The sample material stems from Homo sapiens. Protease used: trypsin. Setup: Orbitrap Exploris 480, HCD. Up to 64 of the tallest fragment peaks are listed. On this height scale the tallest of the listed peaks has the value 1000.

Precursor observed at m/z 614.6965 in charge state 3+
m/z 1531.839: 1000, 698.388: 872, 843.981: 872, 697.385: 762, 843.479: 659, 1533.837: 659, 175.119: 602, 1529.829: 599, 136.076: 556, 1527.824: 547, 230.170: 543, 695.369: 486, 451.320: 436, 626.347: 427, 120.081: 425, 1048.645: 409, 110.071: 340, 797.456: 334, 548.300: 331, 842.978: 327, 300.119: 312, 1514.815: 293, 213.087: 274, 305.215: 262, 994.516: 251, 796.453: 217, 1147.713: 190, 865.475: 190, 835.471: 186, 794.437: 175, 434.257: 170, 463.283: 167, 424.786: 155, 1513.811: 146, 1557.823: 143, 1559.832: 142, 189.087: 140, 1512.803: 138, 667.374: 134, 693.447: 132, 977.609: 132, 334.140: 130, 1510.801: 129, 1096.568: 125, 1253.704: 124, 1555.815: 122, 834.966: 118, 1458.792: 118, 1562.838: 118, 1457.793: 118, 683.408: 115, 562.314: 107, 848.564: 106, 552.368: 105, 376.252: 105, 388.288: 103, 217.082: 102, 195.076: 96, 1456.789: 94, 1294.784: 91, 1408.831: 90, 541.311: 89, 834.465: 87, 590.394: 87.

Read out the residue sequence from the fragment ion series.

The precursor at m/z 614.6965 with charge 3+ has a neutral mass of 1841.068 Da.

y ladder as read from the C-terminus, with water plus a proton (19.018) as the base:
y1 175.119: +156.101 = R
y? 848.564: +673.445 = a gap, not read here
y? 977.609: +129.045 = E
y? 1048.645: +71.036 = A
y? 1147.713: +99.068 = V
y? 1294.784: +147.071 = F
y? 1408.831: +114.047 = N
From the last y ion up to MH+: 433.24 = E with the terminal +304.21

Series: b; read from: N-terminus; start: a proton (1.007):
b1 434.257: +433.250 = E with the terminal +304.21
b2 548.300: +114.043 = N
b3 695.369: +147.069 = F
b4 794.437: +99.068 = V
b5 865.475: +71.038 = A
b6 994.516: +129.041 = E

From these steps alone: (tmtpro)-ENFVAE<673.445>R.

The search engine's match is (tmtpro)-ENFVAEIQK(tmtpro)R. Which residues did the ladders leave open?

IQK(tmtpro) accounts for the 673.445 gap (calc. 673.445).
The whole peptide comes to 1841.066 Da, against 1841.068 measured.

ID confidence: 0.99
Assignments: 175.119 is y1, 695.369 is b3, 120.081 is immonium F, 1048.645 is y6, 548.300 is b2, 305.215 is whole tag, 994.516 is b6, 1147.713 is y7, 865.475 is b5, 794.437 is b4, 434.257 is b1, 424.786 is y4^2, 667.374 is a3, 977.609 is y5, 848.564 is y4, 1294.784 is y8, 1408.831 is y9, 590.394 is y2-NH3